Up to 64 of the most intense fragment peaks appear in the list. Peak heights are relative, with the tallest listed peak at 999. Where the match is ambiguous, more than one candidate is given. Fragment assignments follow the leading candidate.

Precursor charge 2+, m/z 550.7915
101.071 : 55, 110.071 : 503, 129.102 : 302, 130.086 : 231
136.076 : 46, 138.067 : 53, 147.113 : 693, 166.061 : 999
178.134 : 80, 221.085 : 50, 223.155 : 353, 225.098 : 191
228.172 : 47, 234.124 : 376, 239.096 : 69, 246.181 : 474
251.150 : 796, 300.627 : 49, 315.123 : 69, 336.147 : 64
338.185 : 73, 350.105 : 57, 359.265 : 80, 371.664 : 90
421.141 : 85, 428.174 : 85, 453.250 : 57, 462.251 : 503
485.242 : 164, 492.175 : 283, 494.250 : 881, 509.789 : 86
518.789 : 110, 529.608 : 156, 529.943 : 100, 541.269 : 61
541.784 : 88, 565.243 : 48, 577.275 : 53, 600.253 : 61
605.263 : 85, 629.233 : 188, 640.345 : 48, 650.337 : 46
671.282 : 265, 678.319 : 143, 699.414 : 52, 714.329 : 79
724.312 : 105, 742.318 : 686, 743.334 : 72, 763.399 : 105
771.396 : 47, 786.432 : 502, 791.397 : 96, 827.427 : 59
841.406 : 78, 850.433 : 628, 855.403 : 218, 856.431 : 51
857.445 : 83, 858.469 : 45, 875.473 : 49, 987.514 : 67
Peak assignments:
- 147.113: y1
- 246.181: y2
- 359.265: y3
- 763.399: y7
- 850.433: y8
- 494.250: y9++
- 251.150: b2
- 338.185: b3
- 300.627: b5++
- 671.282: b6
- 336.147: b6++
- 742.318: b7
- 371.664: b7++
- 855.403: b8
- 129.102: y1-H2O
- 130.086: y1-NH3
- 228.172: y2-H2O
- 786.432: y8-CH4SO
- 462.251: y9-CH4SO++
- 485.242: y9-H2O++
- 678.319: b7-CH4SO
- 724.312: b7-H2O
- 223.155: a2
- 518.789: parent-CH4SO++
- 541.784: parent-H2O++
- 225.098: int HS
- 421.141: int SDM(ox)A
- 110.071: imm H
Best candidate: IHSDM(ox)AAIVK (confidence 0.99)
Mods: oxidation on M5
Formula: C47H81N13O15S
Monoisotopic mass: 1099.5696 Da
Precursor mass error: -1.0 ppm
Source protein: Segment polarity protein dishevelled homolog DVL-3 (DVL3, Q92997)
Position in protein: 408-417
Organism: Homo sapiens
Cleavage: one end was not made by the enzyme

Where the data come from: In terms of species, the sample is from Homo sapiens. The study examines how casein kinase 1 epsilon (CK1ε) controls the conformation of Dishevelled-3 (DVL3) in the Wnt pathway. For mass spectrometry, FLAG-DVL3 was overexpressed in HEK293 cells with or without the studied kinase, immunoprecipitated and gel-separated, and the DVL3 band was analysed for protein identification and phosphosites. FLAG-DVL3 immunoprecipitation from HEK293, SDS-PAGE band excision, trypsin then chymotrypsin digestion; 1/10 analysed directly, rest TiO2 phosphopeptide-enriched; nanoLC C18 65 min gradient, Orbitrap Elite or Fusion Lumos, DDA HCD. Experimental condition: strain: HEK293; material: immunoprecipitated FLAG-DVL3 gel band from cells; genotype: FLAG-DVL3 overexpression; extract: in-gel trypsin/chymotrypsin digest, unenriched; method: nanoLC-MS/MS DDA HCD, 65 min gradient. The proteins were cleaved with trypsin. Fragmentation mode: HCD.